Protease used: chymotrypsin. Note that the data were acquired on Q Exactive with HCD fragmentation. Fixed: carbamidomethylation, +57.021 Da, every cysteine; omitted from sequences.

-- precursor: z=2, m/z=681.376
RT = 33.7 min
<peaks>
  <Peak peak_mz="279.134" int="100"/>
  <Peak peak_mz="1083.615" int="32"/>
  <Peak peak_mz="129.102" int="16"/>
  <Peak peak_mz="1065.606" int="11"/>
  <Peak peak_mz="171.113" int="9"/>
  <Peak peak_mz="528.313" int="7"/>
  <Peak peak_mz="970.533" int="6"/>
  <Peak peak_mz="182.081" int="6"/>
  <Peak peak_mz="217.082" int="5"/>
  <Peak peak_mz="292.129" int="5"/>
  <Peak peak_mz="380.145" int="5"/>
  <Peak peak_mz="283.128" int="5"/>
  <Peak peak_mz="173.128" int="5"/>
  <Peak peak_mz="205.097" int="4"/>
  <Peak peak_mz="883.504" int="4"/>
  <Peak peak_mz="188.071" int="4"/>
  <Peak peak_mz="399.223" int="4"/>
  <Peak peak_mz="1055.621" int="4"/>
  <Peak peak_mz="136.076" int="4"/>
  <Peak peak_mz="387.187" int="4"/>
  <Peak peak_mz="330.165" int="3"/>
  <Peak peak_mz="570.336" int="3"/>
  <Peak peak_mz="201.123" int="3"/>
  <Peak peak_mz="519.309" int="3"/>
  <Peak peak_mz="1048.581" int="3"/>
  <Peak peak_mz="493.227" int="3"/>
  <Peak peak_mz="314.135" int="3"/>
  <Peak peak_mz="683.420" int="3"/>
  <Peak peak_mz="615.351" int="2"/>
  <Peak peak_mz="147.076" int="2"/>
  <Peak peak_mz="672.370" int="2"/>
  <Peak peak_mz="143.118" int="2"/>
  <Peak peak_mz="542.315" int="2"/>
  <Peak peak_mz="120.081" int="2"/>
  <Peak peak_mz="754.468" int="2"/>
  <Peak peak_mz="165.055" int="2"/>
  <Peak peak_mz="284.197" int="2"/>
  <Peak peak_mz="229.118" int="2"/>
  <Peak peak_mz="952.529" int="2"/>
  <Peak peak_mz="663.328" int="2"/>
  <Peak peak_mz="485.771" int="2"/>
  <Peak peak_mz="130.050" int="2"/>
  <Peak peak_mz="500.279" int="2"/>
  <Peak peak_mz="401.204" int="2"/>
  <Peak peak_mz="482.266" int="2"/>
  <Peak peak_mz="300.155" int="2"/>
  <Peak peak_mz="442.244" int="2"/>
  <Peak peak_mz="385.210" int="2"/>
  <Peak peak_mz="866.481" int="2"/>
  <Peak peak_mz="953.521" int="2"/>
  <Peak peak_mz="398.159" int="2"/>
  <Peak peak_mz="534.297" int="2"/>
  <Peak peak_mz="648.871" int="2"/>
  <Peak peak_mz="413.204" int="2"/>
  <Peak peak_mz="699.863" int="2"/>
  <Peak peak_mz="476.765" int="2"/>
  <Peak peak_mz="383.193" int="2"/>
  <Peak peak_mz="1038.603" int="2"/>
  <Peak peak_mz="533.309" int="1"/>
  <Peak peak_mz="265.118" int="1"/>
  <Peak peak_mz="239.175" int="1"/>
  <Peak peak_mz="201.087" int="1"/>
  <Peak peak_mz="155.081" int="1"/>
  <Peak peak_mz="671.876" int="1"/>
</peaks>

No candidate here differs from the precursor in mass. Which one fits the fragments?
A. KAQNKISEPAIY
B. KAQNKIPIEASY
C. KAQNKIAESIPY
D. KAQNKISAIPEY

C

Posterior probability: 0.99
Fragment annotation:
mz,ion
279.134,y2
1083.615,b10
1065.606,b10-H2O
970.533,b9
182.081,y1
217.082,internal ES
173.128,internal SI-CO
883.504,b8
1055.621,a10
136.076,Y immonium
330.165,internal ESI
570.336,b5
201.123,internal SI
683.420,b6
672.370,prec-H2O²⁺
542.315,b10²⁺
952.529,b9-H2O
485.771,b9²⁺
401.204,internal IAES
442.244,b4
866.481,b8-NH3
476.765,b9-H2O²⁺
533.309,b10-H2O²⁺
201.087,internal AE